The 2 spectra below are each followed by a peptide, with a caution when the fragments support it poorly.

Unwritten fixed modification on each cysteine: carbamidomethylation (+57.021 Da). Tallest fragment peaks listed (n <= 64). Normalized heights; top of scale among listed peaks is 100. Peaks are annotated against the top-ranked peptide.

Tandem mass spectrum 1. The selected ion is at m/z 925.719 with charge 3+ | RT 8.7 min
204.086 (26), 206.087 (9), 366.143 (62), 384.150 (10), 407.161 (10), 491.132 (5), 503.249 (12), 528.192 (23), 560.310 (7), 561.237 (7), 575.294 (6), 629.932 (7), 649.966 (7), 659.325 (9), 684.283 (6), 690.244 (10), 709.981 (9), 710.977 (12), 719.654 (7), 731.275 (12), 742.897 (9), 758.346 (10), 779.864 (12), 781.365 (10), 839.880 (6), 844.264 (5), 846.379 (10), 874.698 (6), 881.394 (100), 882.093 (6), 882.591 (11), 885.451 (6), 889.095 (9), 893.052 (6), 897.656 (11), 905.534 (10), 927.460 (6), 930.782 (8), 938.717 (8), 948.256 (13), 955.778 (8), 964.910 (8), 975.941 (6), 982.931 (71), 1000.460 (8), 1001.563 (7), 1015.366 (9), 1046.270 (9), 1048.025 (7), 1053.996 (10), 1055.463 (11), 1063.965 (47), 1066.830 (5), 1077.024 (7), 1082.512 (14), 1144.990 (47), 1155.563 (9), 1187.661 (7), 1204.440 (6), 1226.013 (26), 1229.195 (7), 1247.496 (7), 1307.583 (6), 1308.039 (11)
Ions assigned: nothing assigned
Interpretation: unassigned

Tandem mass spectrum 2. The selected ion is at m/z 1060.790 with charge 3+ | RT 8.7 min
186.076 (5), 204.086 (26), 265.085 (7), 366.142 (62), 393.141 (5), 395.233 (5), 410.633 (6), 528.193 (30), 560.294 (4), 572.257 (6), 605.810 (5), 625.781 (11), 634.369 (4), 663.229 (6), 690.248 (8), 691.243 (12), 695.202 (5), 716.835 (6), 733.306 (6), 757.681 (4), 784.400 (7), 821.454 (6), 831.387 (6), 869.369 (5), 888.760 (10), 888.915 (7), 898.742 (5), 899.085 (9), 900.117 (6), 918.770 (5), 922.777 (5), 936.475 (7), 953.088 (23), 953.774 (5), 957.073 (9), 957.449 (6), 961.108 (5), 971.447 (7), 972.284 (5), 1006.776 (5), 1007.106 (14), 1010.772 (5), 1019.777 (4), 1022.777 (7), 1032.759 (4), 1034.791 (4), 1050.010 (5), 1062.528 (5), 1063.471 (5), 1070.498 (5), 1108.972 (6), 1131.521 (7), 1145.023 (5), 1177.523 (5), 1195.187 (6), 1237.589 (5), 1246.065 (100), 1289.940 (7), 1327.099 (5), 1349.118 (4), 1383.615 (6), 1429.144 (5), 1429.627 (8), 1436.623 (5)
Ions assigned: nothing assigned
Interpretation: none found

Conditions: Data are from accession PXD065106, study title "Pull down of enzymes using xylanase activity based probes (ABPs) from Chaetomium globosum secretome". The sample was prepared from Chaetomium globosum. Activity-based probe pull-down of xylanases from the secretome of Chaetomium globosum grown on arabinoxylan. Biotinylated probe 3-Bio was compared with a DMSO control to find arabinoxylan-specific xylanases by streptavidin enrichment and LC-MS/MS. Conditions of this sample: material: secretome; medium: Mandels medium with 10 g/L arabinoxylan; extract: streptavidin bead pull-down, tryptic digest. Enzymatic digestion was performed using trypsin. Spectra were acquired on timsTOF HT.